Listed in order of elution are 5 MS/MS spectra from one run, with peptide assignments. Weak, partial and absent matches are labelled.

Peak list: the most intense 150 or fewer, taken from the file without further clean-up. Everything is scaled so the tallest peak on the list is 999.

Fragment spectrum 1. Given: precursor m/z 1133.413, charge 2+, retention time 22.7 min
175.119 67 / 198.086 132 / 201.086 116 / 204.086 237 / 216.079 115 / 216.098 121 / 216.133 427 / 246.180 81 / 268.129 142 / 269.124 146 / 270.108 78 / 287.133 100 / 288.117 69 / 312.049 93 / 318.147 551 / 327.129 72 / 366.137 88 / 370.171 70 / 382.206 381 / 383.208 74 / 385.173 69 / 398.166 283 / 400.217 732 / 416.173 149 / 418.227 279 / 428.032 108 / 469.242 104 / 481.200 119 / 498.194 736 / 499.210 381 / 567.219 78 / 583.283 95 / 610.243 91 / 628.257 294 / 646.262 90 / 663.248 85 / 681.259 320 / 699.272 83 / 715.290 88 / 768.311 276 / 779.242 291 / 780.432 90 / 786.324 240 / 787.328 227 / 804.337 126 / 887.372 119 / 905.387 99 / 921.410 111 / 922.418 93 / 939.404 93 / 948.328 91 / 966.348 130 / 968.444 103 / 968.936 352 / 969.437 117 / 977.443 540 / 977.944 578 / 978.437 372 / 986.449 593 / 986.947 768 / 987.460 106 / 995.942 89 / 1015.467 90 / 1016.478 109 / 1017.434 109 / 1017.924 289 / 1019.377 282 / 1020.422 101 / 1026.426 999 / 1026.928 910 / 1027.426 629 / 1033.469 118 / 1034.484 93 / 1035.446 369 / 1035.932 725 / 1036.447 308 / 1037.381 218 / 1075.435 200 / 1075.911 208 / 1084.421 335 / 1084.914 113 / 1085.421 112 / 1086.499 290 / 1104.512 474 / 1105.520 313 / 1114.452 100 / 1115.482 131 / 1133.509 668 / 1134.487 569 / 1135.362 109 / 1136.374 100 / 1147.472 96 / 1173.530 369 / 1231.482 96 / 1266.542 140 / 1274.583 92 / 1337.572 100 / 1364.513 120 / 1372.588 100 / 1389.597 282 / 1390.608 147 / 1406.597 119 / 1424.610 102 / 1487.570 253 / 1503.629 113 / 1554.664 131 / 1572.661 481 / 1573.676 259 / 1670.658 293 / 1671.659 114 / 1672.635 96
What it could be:
1. AGSAETESATKAS[Phospho]TDNS[Phospho]PSS[Phospho]K	low, 60%
2. AGSAETESATKAST[Phospho]DNS[Phospho]PSS[Phospho]K	very low, 20%
3. AGSAETESATKAS[Phospho]TDNS[Phospho]PS[Phospho]SK	very low, 10%
These differ only in where the modification sits.
Precursor neutral mass: 2264.811 Da
Annotated peaks for the first candidate:
| m/z | ion |
|---|---|
| 498.194 | y4 |
| 400.217 | y4-H3PO4 |
| 1104.512 | b12 |
| 216.133 | y2-H3PO4 |
| 499.210 | b6-H2O |
| 1173.530 | b13-H3PO4 |
| 1084.421 | precursor-H3PO4^2 |
| 681.259 | y6-H3PO4 |
| 1105.520 | b12 13C |
| 628.257 | b7-H2O |
| 1670.658 | b17-H3PO4 |
| 779.242 | y6 |
| 1086.499 | b12-H2O |
| 398.166 | b5-H2O |
| 1389.597 | b15-H3PO4 |
| 1487.570 | b15 |
| 786.324 | b9-H2O |
| 787.328 | b9-H2O 13C |
| 416.173 | b5 |
| 1390.608 | b15-H3PO4 13C |
| 269.124 | b4-H2O |
| 198.086 | b3-H2O |
| 804.337 | b9 |
| 216.098 | b3 |
| 1364.513 | y12-H3PO4 |
| 887.372 | b10-H2O |
| 1033.469 | b11 |
| 201.086 | int(AE) |
| 1671.659 | b17-H3PO4 13C |
| 1084.914 | precursor-H3PO4^2 13C |
| 1503.629 | b16-H3PO4 |
| 1085.421 | precursor-H3PO4^2 13C2 |
| 1016.478 | b11-H2O 13C |
| 1135.362 | y10-H3PO4 |
| 287.133 | b4 |
| 1372.588 | b14 |
| 1136.374 | y10-H3PO4 13C |
| 905.387 | b10 |
| 1274.583 | b14-H3PO4 |
| 1015.467 | b11-H2O |
| 646.262 | b7 |
| 715.290 | b8-H2O |
| 567.219 | y5-H3PO4 |
| 270.108 | int(SAE-H2O) |
| 288.117 | int(SAE) |

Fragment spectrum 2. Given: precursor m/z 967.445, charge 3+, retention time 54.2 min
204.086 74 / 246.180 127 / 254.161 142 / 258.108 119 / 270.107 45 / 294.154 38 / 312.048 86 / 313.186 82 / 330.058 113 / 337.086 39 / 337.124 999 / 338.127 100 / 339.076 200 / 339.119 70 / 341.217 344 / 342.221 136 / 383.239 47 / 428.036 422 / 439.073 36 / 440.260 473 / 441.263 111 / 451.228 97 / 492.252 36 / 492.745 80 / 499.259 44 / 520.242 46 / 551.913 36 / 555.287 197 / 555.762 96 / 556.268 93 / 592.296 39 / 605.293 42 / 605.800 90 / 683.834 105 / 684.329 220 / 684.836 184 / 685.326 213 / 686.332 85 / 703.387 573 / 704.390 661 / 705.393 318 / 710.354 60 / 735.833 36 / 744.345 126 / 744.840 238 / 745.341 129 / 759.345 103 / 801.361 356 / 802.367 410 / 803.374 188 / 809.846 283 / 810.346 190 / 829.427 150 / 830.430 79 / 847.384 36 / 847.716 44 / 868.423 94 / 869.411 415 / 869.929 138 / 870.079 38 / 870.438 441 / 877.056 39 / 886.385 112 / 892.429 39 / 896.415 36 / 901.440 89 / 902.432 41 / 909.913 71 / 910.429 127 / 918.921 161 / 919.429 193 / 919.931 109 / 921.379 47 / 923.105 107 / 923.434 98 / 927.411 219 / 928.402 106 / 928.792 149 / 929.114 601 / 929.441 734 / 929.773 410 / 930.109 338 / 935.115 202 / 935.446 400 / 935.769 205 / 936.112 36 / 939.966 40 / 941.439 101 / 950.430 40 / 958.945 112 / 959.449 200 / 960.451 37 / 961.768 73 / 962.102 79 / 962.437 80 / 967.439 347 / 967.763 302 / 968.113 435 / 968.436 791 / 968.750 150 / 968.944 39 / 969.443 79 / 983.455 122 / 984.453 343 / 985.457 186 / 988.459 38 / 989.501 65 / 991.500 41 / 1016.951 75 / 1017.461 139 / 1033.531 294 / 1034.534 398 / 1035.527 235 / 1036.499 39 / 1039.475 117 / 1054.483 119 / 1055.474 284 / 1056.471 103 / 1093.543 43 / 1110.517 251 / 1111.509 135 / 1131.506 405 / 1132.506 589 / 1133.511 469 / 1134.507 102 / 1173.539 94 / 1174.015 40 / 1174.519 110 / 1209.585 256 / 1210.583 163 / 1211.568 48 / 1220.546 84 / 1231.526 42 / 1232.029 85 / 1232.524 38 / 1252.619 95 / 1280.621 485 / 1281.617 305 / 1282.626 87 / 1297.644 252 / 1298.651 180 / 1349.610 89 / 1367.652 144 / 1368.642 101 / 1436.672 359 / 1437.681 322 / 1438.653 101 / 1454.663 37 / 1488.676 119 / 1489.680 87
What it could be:
1. GEAAAERPGEAAVASSPS[Phospho]KANGQEN[Deamidated]GHVK	high, 90%
Modifications: phosphorylation on S18 and deamidation on N25; Formula: C115H187N38O48P; Calculated mass: 2899.3098 Da; Cleavages seen: 15 of 28; Precursor neutral mass: 2899.313 Da
Annotated peaks:
| m/z | ion |
|---|---|
| 1280.621 | b14 |
| 440.260 | y4 |
| 869.411 | y8 |
| 1436.672 | b16-H2O |
| 967.439 | precursor^3 |
| 1437.681 | b16-H2O 13C |
| 1281.617 | b14 13C |
| 1209.585 | b13 |
| 1110.517 | b12 |
| 684.329 | y6 |
| 959.449 | b20^2 |
| 555.287 | y5 |
| 1210.583 | b13 13C |
| 1367.652 | b15 |
| 246.180 | y2 |
| 983.455 | y9 |
| 1054.483 | y10 |
| 258.108 | b3 |
| 1039.475 | b11 |
| 441.263 | y4 13C |
| 555.762 | b12^2 |
| 1252.619 | a14 |
| 556.268 | b12^2 13C |
| 1282.626 | b14 13C2 |
| 313.186 | int(AAVA) |
| 962.437 | precursor-NH3^3 13C2 |
| 962.102 | precursor-NH3^3 13C |
| 961.768 | precursor-NH3^3 |
| 383.239 | y3 |
| 520.242 | b11^2 |
| 605.293 | b13^2 |
| 950.430 | b10-H2O |
| 294.154 | int(GHV) |
| 1454.663 | b16 |

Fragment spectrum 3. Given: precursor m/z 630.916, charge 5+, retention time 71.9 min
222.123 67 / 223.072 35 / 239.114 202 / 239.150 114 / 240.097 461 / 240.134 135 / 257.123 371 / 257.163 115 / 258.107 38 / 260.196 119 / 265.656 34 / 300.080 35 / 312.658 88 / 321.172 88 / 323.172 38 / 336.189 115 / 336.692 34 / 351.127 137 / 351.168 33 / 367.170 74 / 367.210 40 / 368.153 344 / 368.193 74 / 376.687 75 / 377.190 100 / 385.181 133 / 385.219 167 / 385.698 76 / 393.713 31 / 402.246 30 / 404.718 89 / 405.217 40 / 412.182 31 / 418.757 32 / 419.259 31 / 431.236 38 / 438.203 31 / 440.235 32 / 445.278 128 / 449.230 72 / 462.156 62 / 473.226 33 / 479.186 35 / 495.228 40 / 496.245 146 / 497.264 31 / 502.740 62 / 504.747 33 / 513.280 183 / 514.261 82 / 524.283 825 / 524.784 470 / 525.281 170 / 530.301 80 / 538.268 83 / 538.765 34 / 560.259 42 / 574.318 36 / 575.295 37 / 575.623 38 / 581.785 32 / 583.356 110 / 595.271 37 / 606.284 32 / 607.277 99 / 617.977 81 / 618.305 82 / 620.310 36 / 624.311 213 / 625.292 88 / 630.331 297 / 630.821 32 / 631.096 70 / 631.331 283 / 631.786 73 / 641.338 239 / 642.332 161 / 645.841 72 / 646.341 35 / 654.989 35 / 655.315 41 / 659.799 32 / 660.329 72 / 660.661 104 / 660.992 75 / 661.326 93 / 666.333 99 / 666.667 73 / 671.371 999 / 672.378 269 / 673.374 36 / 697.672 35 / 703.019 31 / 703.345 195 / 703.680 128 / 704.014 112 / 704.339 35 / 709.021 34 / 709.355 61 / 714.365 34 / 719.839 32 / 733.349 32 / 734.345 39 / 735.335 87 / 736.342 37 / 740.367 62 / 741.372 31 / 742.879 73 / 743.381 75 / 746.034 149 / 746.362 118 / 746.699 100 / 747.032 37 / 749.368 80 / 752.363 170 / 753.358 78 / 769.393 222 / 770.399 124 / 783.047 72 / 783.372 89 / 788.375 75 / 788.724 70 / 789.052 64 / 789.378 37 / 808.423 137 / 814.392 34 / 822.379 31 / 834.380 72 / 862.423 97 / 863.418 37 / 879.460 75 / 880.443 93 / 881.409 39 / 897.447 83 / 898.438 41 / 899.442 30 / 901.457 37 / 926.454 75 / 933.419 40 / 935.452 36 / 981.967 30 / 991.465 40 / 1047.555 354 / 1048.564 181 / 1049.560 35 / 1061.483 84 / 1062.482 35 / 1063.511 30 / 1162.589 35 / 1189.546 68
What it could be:
1. KQQQQQQQQQQQQGHKDPAAHPEGQLK with an M+1 precursor	low, 50%
2. KQQQQQQQQQQ[Deamidated]QQGHKDPAAHPEGQLK	very low, 10%
3. KQQQQQQQQQQQ[Deamidated]QGHKDPAAHPEGQLK	very low, 5%
4. KQQQQQQQQQQQQ[Deamidated]GHKDPAAHPEGQLK	very low, 5%
5. another sequence or form	very low, 30%
Precursor neutral mass: 3149.544 Da (M+1 peak)
Annotated peaks for the first candidate:
| m/z | ion |
|---|---|
| 671.371 | y6 |
| 524.283 | y10^2 |
| 524.784 | y10^2 13C |
| 257.123 | int(QQ) |
| 1047.555 | y10 |
| 672.378 | y6 13C |
| 641.338 | b5 |
| 769.393 | b6 |
| 624.311 | b5-NH3 |
| 513.280 | b4 |
| 1048.564 | y10 13C |
| 525.281 | y10^2 13C2 |
| 752.363 | b6-NH3 |
| 385.219 | b3 |
| 496.245 | b4-NH3 |
| 808.423 | y7 |
| 240.134 | b2-NH3 |
| 385.181 | int(QQQ) |
| 445.278 | y4 |
| 770.399 | b6 13C |
| 260.196 | y2 |
| 336.189 | y6^2 |
| 257.163 | b2 |
| 239.150 | b2-H2O |
| 377.190 | int(PAAH) |
| 666.333 | y18^3 |
| 862.423 | y16-NH3^2 |
| 880.443 | b7-NH3 |
| 404.718 | y7^2 |
| 321.172 | b5^2 |
| 312.658 | b5-NH3^2 |
| 538.268 | y15^3 |
| 897.447 | b7 |
| 879.460 | y8 |
| 376.687 | b6-NH3^2 |
| 743.381 | y14^2 13C |
| 926.454 | y17-NH3^2 |
| 368.193 | b3-NH3 |
| 742.879 | y14^2 |
| 666.667 | y18^3 13C |
| 645.841 | y12^2 |
| 449.230 | b7^2 |
| 709.355 | y19^3 13C |
| 405.217 | y7^2 13C |
| 367.210 | b3-H2O |
| 431.236 | y8-H2O^2 |
| 574.318 | y5 |
| 1162.589 | y11 |
| 646.341 | y12^2 13C |
| 1049.560 | y10 13C2 |
| 336.692 | y6^2 13C |
| 714.365 | y13^2 |
| 709.021 | y19^3 |
| 504.747 | b8-NH3^2 |
| 581.785 | y11^2 |
| 440.235 | y8^2 |
| 412.182 | int(PEGQ) |

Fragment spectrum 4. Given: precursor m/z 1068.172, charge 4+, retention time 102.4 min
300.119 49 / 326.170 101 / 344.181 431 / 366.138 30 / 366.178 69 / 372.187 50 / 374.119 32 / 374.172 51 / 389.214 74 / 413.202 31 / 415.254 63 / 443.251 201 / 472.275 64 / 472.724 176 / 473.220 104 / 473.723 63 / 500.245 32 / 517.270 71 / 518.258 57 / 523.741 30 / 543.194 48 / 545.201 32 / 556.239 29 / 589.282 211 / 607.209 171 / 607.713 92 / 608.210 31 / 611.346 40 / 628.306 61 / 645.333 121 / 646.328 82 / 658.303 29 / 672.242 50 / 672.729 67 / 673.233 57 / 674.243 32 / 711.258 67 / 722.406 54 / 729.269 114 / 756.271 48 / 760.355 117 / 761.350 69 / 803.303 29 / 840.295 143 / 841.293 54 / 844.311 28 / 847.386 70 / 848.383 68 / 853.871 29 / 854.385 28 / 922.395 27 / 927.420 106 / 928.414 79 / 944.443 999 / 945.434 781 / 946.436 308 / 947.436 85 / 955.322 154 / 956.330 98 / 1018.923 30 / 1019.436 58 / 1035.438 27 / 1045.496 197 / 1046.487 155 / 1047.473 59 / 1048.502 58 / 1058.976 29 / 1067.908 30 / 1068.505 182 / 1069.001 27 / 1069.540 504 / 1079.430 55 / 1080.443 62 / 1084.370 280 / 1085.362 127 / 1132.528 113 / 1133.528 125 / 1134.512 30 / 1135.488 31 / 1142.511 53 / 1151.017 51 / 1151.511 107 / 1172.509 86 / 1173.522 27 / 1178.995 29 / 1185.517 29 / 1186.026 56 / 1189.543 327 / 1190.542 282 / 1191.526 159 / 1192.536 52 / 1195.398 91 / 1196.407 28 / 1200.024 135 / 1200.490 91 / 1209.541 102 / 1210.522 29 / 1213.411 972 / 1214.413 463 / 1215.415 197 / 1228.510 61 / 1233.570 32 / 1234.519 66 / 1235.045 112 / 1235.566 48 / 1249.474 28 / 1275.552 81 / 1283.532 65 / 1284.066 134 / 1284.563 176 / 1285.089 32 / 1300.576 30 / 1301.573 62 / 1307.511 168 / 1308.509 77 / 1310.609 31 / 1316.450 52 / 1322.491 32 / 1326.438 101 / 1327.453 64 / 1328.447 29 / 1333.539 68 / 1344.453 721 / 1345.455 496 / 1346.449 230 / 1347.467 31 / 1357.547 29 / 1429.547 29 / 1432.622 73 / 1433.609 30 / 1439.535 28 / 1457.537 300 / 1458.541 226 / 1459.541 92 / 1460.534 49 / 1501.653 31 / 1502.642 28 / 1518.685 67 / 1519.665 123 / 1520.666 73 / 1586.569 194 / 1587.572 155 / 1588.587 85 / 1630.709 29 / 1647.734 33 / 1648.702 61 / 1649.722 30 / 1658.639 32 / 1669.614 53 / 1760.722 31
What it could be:
1. DLHDDDEDEEMLETADGESMNTEESN[Deamidated]QGSTPSDQQQNK	moderate, 65%
2. DLHDDDEDEEMLETADGESMNTEESNQ[Deamidated]GSTPSDQQQNK	very low, 30%
These differ only in where the modification sits.
Protein: Protein phosphatase 1 regulatory inhibitor subunit 2 (PPP1R2, F6T1H7); Precursor neutral mass: 4268.659 Da
Annotated peaks for the first candidate:
| m/z | ion |
|---|---|
| 944.443 | y8 |
| 1213.411 | b10 |
| 1344.453 | b11 |
| 1345.455 | b11 13C |
| 1214.413 | b10 13C |
| 344.181 | int(LET) |
| 1189.543 | y11 |
| 1457.537 | b12 |
| 1190.542 | y11 13C |
| 1084.370 | b9 |
| 1346.449 | b11 13C2 |
| 1458.541 | b12 13C |
| 1215.415 | b10 13C2 |
| 1045.496 | y9 |
| 1586.569 | b13 |
| 472.724 | y8^2 |
| 607.209 | b10^2 |
| 1587.572 | b13 13C |
| 955.322 | b8 |
| 840.295 | b7 |
| 1133.528 | y10 13C |
| 1519.665 | y14 |
| 645.333 | y5 |
| 760.355 | y6 |
| 729.269 | b12^2 |
| 1132.528 | y10 |
| 927.420 | y8-NH3 |
| 1326.438 | b11-H2O |
| 326.170 | int(LET-H2O) |
| 956.330 | b8 13C |
| 607.713 | b10^2 13C |
| 1459.541 | b12 13C2 |
| 1195.398 | b10-H2O |
| 1172.509 | y11-NH3 |
| 1588.587 | b13 13C2 |
| 389.214 | y3 |
| 1520.666 | y14 13C |
| 1432.622 | y13 |
| 517.270 | y4 |
| 847.386 | y7 |
| 366.178 | b3 |
| 848.383 | y7 13C |
| 1333.539 | y25-H2O^2 |
| 711.258 | b6 |
| 672.729 | b11^2 |
| 628.306 | y5-NH3 |
| 1648.702 | y15 |
| 673.233 | b11^2 13C |
| 841.293 | b7 13C |
| 1669.614 | b14-H2O |
| 1316.450 | a11 |
| 374.172 | int(EML) |
| 372.187 | y3-NH3 |
| 1460.534 | b12 13C3 |
| 300.119 | int(PSD) |
| 374.119 | int(EDE) |
| 500.245 | y4-NH3 |
| 1501.653 | y14-H2O |
| 608.210 | b10^2 13C2 |
| 1760.722 | y16-NH3 |
| 1300.576 | y12-NH3 |
| 556.239 | int(PSDQQ) |
| 1630.709 | y15-H2O |
| 1429.547 | a12 |
| 844.311 | b14^2 |
| 1196.407 | b10-H2O 13C |
| 1439.535 | b12-H2O |
| 1173.522 | y11-NH3 13C |

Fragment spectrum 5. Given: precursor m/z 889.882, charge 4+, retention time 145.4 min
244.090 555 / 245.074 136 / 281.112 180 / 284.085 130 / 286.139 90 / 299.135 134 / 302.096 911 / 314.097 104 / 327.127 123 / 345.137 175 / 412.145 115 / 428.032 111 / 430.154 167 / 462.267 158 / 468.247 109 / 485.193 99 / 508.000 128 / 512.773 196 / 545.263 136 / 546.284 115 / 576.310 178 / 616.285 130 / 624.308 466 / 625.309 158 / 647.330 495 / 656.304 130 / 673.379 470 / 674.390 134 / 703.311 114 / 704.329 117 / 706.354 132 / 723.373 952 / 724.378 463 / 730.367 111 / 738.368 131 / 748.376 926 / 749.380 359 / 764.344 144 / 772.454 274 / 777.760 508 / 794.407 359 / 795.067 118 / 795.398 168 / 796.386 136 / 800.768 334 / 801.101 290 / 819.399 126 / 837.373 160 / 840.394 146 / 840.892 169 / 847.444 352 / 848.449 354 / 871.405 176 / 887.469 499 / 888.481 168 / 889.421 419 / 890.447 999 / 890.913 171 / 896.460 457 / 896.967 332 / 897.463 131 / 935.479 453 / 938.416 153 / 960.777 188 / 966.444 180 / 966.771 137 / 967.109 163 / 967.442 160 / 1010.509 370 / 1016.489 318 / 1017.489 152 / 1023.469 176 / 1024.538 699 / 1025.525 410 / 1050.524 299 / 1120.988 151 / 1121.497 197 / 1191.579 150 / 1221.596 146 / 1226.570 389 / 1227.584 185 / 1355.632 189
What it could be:
1. GEDAGMSS[Phospho]EDDGLPRS[Phospho]PPEMSLLHDVGPGTTIK with an M+1 precursor	low, 50%
2. GEDAGMS[Phospho]SEDDGLPRS[Phospho]PPEMSLLHDVGPGTTIK with an M+1 precursor	very low, 30%
3. another sequence or form	very low, 20%
These differ only in where the modification sits.
Precursor neutral mass: 3555.499 Da (M+1 peak)
Annotated peaks for the first candidate:
| m/z | ion |
|---|---|
| 302.096 | b3 |
| 1024.538 | y10 |
| 244.090 | int(DAG) |
| 887.469 | y9 |
| 673.379 | y7 |
| 896.460 | y17^2 |
| 896.967 | y17^2 13C |
| 772.454 | y8 |
| 512.773 | y10^2 |
| 871.405 | y24^3 |
| 430.154 | b5 |
| 1191.579 | y22^2 |
| 897.463 | y17^2 13C2 |
| 284.085 | b3-H2O |
| 412.145 | b5-H2O |
| 286.139 | int(DGL) |

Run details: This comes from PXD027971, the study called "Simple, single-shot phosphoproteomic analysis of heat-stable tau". Species listed for the study: Macaca mulatta and Rattus norvegicus. Sample conditions: material: dorsolateral prefrontal cortex; time: 25.3 years of age; age group: aged; extract: heat-stable fraction, TiO2 phosphopeptide enrichment. Peptides were produced with trypsin as the protease. Instrument: Q Exactive.